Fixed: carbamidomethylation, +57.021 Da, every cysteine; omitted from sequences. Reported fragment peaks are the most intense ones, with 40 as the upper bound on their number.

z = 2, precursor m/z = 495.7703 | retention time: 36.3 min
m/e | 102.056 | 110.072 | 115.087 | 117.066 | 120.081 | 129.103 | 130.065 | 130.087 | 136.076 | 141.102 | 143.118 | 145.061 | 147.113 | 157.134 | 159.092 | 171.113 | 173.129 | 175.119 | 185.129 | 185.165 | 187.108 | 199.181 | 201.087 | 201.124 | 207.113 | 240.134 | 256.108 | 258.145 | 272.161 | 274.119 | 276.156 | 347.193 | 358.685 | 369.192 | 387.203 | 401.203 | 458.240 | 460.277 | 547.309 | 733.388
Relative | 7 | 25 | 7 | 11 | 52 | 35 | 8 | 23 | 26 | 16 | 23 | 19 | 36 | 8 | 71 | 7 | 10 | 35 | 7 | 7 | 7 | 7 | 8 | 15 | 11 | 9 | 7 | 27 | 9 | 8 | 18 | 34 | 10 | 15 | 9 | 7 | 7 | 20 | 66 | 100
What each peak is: y1 +K = 147.113 | y2 +E = 276.156 | y3 +A = 347.193 | y4 +L = 460.277 | y5 +S = 547.309 | y6 +W = 733.388 | b2 +SG = 145.061 | b3 +I = 258.145 | y1-H2O = 129.103 | y1-NH3 = 130.087 | y6-NH3 2+ = 358.685 | b3-H2O = 240.134 | a2 = 117.066 | internal-GI-CO = 143.118 | internal-LA-CO = 157.134 | internal-GI = 171.113 | internal-SL-CO = 173.129 | internal-LA = 185.129 | internal-AE = 201.087 | internal-SL = 201.124 | internal-WS-H2O = 256.108 | internal-SLA = 272.161 | internal-WS = 274.119 | internal-IWS-H2O = 369.192 | internal-IWS = 387.203 | internal-SLAE = 401.203 | internal-WSLA = 458.240 | immonium E = 102.056 | immonium W = 159.092
Sequence: SGIWSLAEK (prob. 0.50) / SGLWSLAEK (prob. 0.50)
Neutral mass: 989.526 Da

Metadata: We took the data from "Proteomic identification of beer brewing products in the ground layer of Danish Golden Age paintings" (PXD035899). Canvas samples extracted in GuHCl/TCEP/CAA/Tris at 80°C, LysC then trypsin digestion, C18 stage-tip cleanup; nanoLC C18 77 min gradient, DDA on Q Exactive HF (pilot top12, main top10) or Q Exactive HF-X. Digestion enzyme: trypsin. Acquisition details: instrument Q Exactive HF, fragmentation HCD.